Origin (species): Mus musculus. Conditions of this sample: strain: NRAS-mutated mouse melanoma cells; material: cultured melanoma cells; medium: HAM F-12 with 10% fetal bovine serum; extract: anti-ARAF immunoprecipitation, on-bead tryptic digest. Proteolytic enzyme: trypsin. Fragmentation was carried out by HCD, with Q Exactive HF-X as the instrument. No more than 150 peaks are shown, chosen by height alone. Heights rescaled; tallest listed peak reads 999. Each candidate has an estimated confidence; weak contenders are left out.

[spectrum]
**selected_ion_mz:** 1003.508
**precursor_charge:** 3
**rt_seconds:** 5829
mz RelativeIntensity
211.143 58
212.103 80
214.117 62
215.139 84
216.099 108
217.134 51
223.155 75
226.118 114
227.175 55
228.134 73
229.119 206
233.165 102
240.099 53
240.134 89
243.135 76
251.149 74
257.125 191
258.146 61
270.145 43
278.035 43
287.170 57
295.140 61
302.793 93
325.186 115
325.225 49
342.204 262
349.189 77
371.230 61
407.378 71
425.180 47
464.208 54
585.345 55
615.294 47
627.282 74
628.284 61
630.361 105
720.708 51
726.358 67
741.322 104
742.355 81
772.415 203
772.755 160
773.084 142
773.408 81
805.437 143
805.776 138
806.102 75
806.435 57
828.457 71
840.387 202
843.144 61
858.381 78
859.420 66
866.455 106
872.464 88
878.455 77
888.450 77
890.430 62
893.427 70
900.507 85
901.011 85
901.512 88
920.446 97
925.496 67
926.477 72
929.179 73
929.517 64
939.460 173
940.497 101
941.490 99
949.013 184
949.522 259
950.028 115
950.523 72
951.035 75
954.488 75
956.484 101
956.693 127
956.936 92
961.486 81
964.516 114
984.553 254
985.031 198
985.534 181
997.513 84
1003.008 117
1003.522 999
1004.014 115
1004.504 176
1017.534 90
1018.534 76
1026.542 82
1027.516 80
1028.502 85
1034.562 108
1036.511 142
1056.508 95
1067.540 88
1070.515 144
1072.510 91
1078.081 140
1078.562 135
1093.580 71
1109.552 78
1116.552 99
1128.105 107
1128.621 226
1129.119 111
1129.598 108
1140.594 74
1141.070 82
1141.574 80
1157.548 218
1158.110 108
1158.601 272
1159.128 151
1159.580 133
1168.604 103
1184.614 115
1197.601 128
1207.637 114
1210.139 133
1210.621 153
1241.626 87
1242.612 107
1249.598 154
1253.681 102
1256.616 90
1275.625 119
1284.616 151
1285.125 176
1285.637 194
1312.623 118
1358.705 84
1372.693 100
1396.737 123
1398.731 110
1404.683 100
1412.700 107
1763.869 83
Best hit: DILVATDVAGRGIDIQDVSMVVNYDMAK
ID confidence: 0.99
Bonds covered: 14 of 27
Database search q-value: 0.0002
Species: Mus musculus
Precursor neutral mass: 3007.502 Da
Assigned peaks:
342.204 b3
1157.548 y10
229.119 b2
840.387 y7
1285.637 y24 2+ 2nd isotope
1285.125 y24 2+ isotope
939.460 y8
1284.616 y24 2+
1070.515 y9
1396.737 b14
1275.625 y24-H2O 2+
741.322 y6
1256.616 y11
997.513 p-H2O 3+
1026.542 b20-H2O 2+
1141.070 y21 2+
961.486 b19-NH3 2+
1027.516 y18 2+
1141.574 y21 2+ isotope
349.189 y3
627.282 y5
228.134 internal-VAG
926.477 b18 2+
1093.580 b11-H2O
628.284 y5 isotope